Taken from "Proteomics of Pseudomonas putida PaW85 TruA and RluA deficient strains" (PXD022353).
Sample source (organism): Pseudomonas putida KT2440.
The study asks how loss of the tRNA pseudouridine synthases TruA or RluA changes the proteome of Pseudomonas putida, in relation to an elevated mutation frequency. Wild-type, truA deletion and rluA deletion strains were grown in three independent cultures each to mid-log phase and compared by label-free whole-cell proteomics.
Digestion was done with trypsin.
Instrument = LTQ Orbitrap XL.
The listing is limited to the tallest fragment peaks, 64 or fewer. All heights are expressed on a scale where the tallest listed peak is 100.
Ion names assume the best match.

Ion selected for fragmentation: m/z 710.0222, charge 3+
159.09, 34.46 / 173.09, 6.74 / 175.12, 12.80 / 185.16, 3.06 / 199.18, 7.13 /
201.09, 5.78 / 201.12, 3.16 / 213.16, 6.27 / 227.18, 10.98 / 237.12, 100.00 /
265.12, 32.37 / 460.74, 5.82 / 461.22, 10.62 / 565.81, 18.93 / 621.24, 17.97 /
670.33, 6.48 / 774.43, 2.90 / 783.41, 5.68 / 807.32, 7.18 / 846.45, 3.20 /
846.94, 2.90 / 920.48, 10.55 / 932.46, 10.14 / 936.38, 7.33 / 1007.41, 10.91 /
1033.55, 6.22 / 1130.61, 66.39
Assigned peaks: y1 +R at 175.12; y5 at 670.33; y6 +L at 783.41; y7 +H at 920.48; y7^2+ at 460.74; y8 +L at 1033.55; y9 +P at 1130.61; y9^2+ at 565.81; y16^2+ at 932.46; b2 +TY at 265.12; a2 at 237.12; internal-AT at 173.09
What it could be:
1) TYATDFDALPLHLYANFR (prob. 0.90)
Modified residues: none
Chemical formula: C100H142N24O28
Calculated mass: 2127.0425 Da
Precursor mass error: +1.0 ppm
Source protein: DNA 3'-5' helicase (PP_3681, Q88GN9)
Residues: 213-230